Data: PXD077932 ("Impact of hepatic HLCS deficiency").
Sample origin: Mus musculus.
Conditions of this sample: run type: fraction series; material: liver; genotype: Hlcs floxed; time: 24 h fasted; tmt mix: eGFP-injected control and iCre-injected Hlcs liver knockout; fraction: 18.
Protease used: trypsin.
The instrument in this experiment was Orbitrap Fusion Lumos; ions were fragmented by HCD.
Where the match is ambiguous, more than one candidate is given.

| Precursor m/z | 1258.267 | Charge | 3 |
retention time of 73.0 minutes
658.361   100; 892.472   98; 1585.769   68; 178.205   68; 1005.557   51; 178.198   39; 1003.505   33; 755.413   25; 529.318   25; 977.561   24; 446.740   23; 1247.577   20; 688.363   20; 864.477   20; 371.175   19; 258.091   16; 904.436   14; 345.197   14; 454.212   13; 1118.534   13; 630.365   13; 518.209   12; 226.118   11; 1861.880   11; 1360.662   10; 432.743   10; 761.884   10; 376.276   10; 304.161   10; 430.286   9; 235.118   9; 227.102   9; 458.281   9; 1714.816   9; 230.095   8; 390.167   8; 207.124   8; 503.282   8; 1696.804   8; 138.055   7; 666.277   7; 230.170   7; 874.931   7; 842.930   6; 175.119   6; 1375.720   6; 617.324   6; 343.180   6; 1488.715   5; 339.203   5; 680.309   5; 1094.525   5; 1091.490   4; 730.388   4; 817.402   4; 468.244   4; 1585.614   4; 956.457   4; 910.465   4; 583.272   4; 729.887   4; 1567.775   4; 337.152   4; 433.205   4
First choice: (+229.16)-DIAEPHIPC(+57.02)LM(+15.99)PEYFEPQIEDVSEAALEER
Reliability: high, 99%
Alternatives: -
Calculated monoisotopic mass: 3771.7851 Da
Matched intensity: 81%
Taxon: Mus musculus
Observed mass: 3771.779 Da
Order taken from the database: P8-L10, P12-E13, A26-L27
Annotated peaks:
175.12 y1
207.12 int(PH-CO)
226.12 int(PQ)
227.10 int(EP)
230.10 int(PC(+57.02)-CO)
230.17 intact tag
235.12 int(PH)
258.09 int(PC(+57.02))
304.16 y2
339.20 int(PQI)
345.20 b1
371.18 int(IPC(+57.02))
390.17 int(PEY)
430.29 a2
433.21 y3
446.74 b6++
458.28 b2
468.24 int(EPQI)
503.28 b7++
518.21 int(PC(+57.02)LM(+15.99))
529.32 b3
583.27 int(PQIED)
617.32 y5
630.37 a4
658.36 b4
666.28 int(PEYFE)
688.36 y6
755.41 b5
761.88 b11++
817.40 y7
864.48 a6
874.93 b13++
892.47 b6
904.44 y8
956.46 b14++
977.56 a7
1003.51 y9
1005.56 b7
1094.53 b16++
1118.53 y10
1247.58 y11
1360.66 y12
1375.72 b10
1488.72 y13
1585.77 y14
1696.80 y15-H2O
1714.82 y15
1861.88 y16